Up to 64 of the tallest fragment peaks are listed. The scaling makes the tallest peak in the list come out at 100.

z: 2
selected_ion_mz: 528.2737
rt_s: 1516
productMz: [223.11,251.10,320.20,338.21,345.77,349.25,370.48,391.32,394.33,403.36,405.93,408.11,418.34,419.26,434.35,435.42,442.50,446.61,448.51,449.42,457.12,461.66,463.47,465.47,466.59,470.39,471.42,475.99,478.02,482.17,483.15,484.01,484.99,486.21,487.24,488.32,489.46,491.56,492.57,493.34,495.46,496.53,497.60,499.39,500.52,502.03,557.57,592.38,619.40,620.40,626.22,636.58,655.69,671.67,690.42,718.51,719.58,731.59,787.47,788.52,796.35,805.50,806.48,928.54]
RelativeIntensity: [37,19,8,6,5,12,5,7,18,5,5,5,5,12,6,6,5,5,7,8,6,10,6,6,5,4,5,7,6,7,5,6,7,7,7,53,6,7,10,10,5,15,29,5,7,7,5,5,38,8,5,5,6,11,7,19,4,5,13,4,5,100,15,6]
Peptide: SYSVNGVTTK
Probability: 99%
Modifications: none | Formula: C45H74N12O17 | Bond coverage: 4 of 9 | Neutral mass: 1054.533 Da | Stretches of unproven order: S1-Y2, N5-V7, T8-K10
Marked peaks: y8 = 805.50, y5-NH3 = 488.32, y6 = 619.40, a2 = 223.11, y7 = 718.51, b2 = 251.10, y8-H2O²⁺ = 394.33, y8 13C = 806.48, y8-H2O = 787.47, y3 = 349.25, b4-H2O = 419.26, b3-H2O = 320.20, y6 13C = 620.40, b7-NH3 = 690.42, y5-H2O = 487.24, y5-NH3 13C = 489.46, b3 = 338.21, y7 13C = 719.58

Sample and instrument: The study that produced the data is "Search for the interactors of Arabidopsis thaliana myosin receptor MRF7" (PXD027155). Origin (species): Arabidopsis thaliana. Enzyme used for proteolysis: trypsin. Tandem mass spectra were obtained on LTQ Orbitrap Velos by means of CID fragmentation. Low-resolution MS/MS; allow 0.5 m/z on fragment masses.